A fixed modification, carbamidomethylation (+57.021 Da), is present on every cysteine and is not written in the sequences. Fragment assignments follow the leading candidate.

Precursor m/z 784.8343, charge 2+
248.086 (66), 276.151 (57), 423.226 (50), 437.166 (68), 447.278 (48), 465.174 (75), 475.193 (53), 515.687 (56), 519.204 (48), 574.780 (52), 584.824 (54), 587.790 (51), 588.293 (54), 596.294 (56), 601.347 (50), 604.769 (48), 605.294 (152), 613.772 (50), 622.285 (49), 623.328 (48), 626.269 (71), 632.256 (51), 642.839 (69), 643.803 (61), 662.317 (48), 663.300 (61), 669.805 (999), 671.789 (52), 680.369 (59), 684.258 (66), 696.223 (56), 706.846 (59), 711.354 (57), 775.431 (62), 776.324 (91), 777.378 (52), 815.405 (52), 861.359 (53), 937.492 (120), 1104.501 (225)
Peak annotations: nothing assigned
Putative IDs: unknown
Observed mass: 1567.654 Da

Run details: The sample was obtained from Homo sapiens. Sample details: strain: HIEC-6; treatment: control IgG pull-down; extract: immunoprecipitation. The digestion used trypsin. Recorded on Bruker Daltonics timsTOF series.